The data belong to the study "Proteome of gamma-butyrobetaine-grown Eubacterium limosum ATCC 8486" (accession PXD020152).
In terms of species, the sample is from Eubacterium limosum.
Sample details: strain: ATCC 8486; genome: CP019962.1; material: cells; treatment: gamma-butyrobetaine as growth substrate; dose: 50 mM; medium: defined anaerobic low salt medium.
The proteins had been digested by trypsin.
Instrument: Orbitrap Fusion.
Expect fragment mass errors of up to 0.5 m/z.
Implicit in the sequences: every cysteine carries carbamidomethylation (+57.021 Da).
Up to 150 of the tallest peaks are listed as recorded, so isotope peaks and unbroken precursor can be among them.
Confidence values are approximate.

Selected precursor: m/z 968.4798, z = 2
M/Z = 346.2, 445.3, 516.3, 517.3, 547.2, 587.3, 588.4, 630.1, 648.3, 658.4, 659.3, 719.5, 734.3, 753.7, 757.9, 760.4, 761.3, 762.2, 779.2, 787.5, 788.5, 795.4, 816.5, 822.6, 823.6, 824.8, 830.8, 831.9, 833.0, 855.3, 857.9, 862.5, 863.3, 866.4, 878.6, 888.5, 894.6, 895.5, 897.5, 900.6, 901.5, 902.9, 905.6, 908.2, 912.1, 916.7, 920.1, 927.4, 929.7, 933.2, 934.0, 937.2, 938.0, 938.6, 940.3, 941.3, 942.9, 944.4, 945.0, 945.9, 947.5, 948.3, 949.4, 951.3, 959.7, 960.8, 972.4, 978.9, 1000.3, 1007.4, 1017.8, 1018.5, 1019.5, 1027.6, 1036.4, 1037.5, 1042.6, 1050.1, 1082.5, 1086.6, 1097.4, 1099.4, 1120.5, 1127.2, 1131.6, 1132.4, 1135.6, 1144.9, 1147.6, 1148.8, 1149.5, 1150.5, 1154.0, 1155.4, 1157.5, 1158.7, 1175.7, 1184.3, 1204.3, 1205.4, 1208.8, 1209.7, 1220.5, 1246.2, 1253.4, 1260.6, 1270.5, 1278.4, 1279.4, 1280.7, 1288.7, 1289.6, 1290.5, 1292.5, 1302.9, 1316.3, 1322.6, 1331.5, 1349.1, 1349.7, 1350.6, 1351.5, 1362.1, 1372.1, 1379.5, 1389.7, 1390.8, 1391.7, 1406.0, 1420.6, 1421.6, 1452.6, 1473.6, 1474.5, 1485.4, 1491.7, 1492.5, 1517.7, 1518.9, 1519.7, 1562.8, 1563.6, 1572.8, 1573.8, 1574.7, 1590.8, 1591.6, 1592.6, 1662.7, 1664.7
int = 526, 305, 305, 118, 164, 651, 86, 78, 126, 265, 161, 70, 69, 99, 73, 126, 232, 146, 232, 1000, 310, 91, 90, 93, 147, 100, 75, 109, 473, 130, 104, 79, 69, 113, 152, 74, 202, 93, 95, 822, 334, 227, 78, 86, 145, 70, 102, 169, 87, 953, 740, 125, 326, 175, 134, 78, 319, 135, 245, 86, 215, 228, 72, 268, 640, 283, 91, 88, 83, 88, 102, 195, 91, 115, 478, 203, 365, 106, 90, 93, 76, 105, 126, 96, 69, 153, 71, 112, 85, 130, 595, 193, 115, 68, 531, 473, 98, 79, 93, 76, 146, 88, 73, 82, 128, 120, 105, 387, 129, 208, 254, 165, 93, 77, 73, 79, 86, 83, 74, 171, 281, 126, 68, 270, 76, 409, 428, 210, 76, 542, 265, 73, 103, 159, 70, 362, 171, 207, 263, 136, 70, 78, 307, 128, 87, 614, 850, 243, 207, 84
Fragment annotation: 346.2 = y3 +AQK; 445.3 = y4 +V; 516.3 = y5 +A; 587.3 = y6 +A; 658.4 = y7 +A; 787.5 = y8 +E; 900.6 = y9 +I; 1042.6 = y11 +AA; 1157.5 = y12 +D; 1288.7 = y13 +M; 1389.7 = y14 +T; 1517.7 = y15 +Q; 1664.7 = y16 +F; 833.0 = y16++; 547.2 = b5; 648.3 = b6 +T; 1036.4 = b10; 1149.5 = b11 +I; 1278.4 = b12 +E; 1420.6 = b14 +AA; 1491.7 = b15 +A; 1590.8 = b16 +V; 761.3 = b7-H2O; 1018.5 = b10-H2O; 1131.6 = b11-H2O; 1260.6 = b12-H2O; 1331.5 = b13-H2O; 1473.6 = b15-H2O; 1572.8 = b16-H2O; 866.4 = a8; 1562.8 = a16; 959.7 = precursor-H2O++; 517.3 = y5 iso1; 588.4 = y6 iso1; 762.2 = b7-H2O iso1; 788.5 = y8 iso1; 901.5 = y9 iso1; 1019.5 = b10-H2O iso1; 1037.5 = b10 iso1; 1150.5 = b11 iso1; 1158.7 = y12 iso1; 1279.4 = b12 iso1; 1289.6 = y13 iso1; 1390.8 = y14 iso1; 1421.6 = b14 iso1; 1492.5 = b15 iso1; 1573.8 = b16-H2O iso1
Likeliest peptide: DGVFQTMDAAIEAAAVAQK (near certain, 99%)
Monoisotopic mass: 1934.9408 Da; Explained intensity: 49%; Backbone bonds with an ion: 13 of 18; Precursor neutral mass: 1934.945 Da; Stretches of unproven order: D1-V3, A17-K19